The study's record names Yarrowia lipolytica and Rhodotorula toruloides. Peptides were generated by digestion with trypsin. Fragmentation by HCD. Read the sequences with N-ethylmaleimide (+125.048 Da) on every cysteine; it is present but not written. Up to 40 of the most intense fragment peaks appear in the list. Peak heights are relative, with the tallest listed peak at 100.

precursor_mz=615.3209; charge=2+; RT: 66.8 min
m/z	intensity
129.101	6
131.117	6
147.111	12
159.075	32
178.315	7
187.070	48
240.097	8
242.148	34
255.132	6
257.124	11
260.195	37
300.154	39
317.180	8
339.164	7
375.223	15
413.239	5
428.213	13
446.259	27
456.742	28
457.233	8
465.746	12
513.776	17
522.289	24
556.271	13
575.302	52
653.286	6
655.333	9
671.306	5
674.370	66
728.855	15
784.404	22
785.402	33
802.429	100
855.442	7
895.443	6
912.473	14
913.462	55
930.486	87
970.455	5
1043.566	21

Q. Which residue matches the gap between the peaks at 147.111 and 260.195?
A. The observed gap, 113.084, agrees with the residue mass of leucine or isoleucine (L/I), 113.084.

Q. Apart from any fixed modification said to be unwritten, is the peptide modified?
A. Yes, modified as follows: deamidation on N1.

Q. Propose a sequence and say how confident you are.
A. N[+0.9840]ALQQVEADLK, 0.98

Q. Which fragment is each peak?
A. 147.111 is y1+, 260.195 is y2+, 375.223 is y3+, 446.259 is y4+, 575.302 is y5+, 674.370 is y6+, 802.429 is y7+, 930.486 is y8+, 465.746 is y8++, 1043.566 is y9+, 522.289 is y9++, 187.070 is b2+, 300.154 is b3+, 428.213 is b4+, 556.271 is b5+, 655.333 is b6+, 129.101 is y1-H2O+, 785.402 is y7-NH3+, 912.473 is y8-H2O+, 913.462 is y8-NH3+, 456.742 is y8-H2O++, 457.233 is y8-NH3++, 513.776 is y9-NH3++, 159.075 is a2+, 242.148 is int LQ, 257.124 is int QQ

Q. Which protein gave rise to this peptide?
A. ATP synthase subunit 5, mitochondrial (Rt10032_c04g1797, A0A511KBM6, Rhodotorula toruloides), residues 46 to 56; the same sequence is also encoded elsewhere (other genes: 2).

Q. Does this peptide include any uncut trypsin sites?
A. Count: 0.

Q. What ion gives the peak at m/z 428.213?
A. m/z 428.213 is assigned as b4+, that is, the first 4 residues (NALQ), charge 1+.